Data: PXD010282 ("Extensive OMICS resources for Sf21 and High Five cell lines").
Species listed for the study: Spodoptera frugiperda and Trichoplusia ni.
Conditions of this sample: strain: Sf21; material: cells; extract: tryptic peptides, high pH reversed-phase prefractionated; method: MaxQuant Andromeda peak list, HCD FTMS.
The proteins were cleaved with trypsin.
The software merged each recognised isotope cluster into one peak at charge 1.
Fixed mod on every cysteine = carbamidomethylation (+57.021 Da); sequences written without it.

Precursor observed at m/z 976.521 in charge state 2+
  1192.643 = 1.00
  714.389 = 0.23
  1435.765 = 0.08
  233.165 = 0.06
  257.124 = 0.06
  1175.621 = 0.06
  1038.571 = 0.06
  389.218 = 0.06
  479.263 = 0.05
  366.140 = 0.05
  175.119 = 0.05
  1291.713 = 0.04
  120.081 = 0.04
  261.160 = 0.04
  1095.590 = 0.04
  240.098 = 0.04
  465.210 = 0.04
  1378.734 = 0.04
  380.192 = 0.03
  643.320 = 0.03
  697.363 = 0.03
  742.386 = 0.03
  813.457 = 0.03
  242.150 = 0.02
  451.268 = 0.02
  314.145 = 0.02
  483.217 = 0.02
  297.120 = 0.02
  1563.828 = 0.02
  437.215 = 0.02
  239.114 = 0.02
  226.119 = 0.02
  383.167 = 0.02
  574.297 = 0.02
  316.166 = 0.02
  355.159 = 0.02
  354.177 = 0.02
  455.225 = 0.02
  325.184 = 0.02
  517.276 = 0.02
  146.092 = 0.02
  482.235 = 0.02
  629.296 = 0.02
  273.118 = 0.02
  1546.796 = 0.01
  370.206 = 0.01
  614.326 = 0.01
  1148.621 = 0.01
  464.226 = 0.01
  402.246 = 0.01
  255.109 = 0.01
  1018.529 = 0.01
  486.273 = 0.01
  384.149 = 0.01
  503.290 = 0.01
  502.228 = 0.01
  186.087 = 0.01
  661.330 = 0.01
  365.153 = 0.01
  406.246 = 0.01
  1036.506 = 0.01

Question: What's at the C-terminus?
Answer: The residue is arginine (R).

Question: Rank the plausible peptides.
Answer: FIQQGSVPGPQVPNTGAVR, probability 0.99

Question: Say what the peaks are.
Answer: 175.119: y1; 402.246: y4; 503.290: y5; 714.389: y7; 813.457: y8; 1038.571: y10; 1095.590: y11; 1192.643: y12; 1291.713: y13; 1378.734: y14; 1435.765: y15; 1563.828: y16; 261.160: b2; 389.218: b3; 517.276: b4; 574.297: b5; 661.330: b6; 697.363: y7-NH3; 1175.621: y12-NH3; 1546.796: y16-NH3; 643.320: b6-H2O; 742.386: b7-H2O; 233.165: a2; 186.087: int QG; 226.119: int PQ; 242.150: int IQ; 255.109: int QGS-H2O; 257.124: int QQ; 273.118: int QGS; 314.145: int QQG; 325.184: int PQV; 370.206: int IQQ; 380.192: int PGPQ; 479.263: int PGPQV; 120.081: imm(F)

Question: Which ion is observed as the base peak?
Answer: m/z 1192.643 represents y12, namely the last 12 residues (PGPQVPNTGAVR), charge 1+.

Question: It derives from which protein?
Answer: LIM domain-containing protein jub (LOC118273735, A0A9R0DB49, Spodoptera frugiperda), residues 227 to 245 (not unique: other genes encoding it, 1).

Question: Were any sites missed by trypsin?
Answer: No.

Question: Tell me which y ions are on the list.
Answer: y1, y4, y5, y7, y8, y10, y11, y12, y13, y14, y15 and y16.